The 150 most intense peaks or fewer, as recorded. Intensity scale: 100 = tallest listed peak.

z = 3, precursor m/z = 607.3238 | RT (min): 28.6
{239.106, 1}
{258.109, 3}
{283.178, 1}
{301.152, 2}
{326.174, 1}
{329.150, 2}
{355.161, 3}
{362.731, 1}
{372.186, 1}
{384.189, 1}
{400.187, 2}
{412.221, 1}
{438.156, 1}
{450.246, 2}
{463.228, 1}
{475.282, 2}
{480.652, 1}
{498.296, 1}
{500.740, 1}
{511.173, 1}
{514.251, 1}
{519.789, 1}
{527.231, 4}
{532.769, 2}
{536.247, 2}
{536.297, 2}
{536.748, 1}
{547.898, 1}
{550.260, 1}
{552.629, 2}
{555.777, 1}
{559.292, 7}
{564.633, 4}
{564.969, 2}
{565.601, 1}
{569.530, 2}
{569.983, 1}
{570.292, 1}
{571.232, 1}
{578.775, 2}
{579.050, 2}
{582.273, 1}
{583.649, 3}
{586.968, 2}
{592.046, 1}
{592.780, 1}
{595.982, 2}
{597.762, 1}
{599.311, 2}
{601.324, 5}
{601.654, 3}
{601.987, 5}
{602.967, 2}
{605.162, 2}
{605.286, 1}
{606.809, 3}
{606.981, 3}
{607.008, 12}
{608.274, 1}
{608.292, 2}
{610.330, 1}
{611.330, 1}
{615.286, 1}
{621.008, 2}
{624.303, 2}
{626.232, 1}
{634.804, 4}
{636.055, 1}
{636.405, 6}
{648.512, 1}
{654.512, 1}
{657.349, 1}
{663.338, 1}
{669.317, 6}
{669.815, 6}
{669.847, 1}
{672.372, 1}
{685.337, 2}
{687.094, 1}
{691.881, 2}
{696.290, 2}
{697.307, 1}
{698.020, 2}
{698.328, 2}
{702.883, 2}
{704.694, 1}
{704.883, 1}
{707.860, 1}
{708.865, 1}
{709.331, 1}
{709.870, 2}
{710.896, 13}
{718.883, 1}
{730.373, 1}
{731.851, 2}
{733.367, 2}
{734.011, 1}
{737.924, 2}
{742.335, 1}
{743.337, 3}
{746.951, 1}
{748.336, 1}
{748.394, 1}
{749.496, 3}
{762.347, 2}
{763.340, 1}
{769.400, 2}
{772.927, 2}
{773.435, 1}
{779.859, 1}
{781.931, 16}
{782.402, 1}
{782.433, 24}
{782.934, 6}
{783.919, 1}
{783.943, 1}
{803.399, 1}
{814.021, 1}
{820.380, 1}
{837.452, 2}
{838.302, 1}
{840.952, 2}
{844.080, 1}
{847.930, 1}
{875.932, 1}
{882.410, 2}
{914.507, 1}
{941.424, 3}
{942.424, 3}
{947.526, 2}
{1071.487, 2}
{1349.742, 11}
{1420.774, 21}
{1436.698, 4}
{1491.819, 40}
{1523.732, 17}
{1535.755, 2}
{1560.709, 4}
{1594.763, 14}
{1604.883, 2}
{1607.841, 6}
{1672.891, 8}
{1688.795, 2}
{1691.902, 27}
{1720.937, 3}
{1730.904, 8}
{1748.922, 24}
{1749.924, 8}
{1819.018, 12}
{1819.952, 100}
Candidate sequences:
1. AGEAAAERDAEITFIKK | 99%
PTMs: none | Molecular formula: C79H130N22O27 | Calculated mass: 1818.9476 Da | Explained intensity: 58% | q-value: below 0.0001 | Species: Bos taurus | Neutral mass: 1818.950 Da
Fragment ions:
258.109: b3
301.152: a4
329.150: b4
372.186: a5
400.187: b5
475.282: y8^2
527.231: b11-18^2
536.247: b11^2
536.748: b11^2 iso1
583.649: y16^3
592.780: b12^2
601.324: parent-18^3
601.654: parent-18^3 iso1
601.987: parent-18^3 iso2
634.804: b13-17^2
636.405: y5
710.896: y12^2
749.496: y6
772.927: y14-18^2
773.435: y14-18^2 iso1
781.931: y14^2
782.433: y14^2 iso1
782.934: y14^2 iso2
837.452: y15-18^2
1071.487: b11
1349.742: y11
1420.774: y12
1491.819: y13
1691.902: y15
1730.904: y16-18
1748.922: y16
1749.924: y16 iso1
1819.952: parent

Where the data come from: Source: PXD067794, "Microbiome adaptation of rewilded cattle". Sample source (organism): Bos taurus. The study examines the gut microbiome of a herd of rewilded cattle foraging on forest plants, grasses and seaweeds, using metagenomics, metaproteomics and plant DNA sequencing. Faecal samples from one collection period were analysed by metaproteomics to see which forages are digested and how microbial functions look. Recorded for this sample: material: feces; setting: rewilded free-ranging herd, forest and coastal foraging; extract: microbial cell protein, in-gel tryptic digest. Proteolysis: trypsin. The instrument was timsTOF Pro.